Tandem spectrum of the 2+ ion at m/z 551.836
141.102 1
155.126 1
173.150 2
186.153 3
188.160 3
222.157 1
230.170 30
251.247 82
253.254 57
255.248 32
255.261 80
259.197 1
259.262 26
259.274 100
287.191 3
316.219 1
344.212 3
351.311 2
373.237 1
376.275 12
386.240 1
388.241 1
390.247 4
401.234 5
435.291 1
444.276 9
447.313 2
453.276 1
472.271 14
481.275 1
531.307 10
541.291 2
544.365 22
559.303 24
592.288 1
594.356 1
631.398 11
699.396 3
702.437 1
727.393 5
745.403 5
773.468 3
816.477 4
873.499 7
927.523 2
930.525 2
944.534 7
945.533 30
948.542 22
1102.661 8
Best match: (+229.16)-GGGASPAK(+229.16) [very strong]
Formula: C42[13C]8H85N11[15N]2O14
Calculated monoisotopic mass: 1101.6548 Da
Bond coverage: 7 of 7
Taxon: Mytilus galloprovincialis
Residues whose order the peaks leave open: none
Peak assignments: intact tag 230.170 | b(5) 559.303 | y(3) 544.365 | b(4) 472.271 | y(1) 376.275 | y(4) 631.398 | a(5) 531.307 | a(4) 444.276 | prec 1102.661 | b(7) 727.393 | b(3) 401.234 | y(7) 816.477 | b(1) 287.191 | b(2) 344.212 | a(7) 699.396 | b(5)-H2O 541.291 | y(2) 447.313 | a(2) 316.219 | y(5) 702.437 | a(1) 259.197 | a(3) 373.237

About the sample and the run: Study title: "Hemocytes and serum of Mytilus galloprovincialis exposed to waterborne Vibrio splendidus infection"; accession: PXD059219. In terms of species, the sample is from Mytilus galloprovincialis. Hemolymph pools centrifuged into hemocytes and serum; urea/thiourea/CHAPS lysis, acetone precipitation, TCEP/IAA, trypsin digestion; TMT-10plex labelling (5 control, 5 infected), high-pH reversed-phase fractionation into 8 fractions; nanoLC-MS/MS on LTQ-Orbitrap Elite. Digested with trypsin. Mass spectrometer used: LTQ Orbitrap Elite.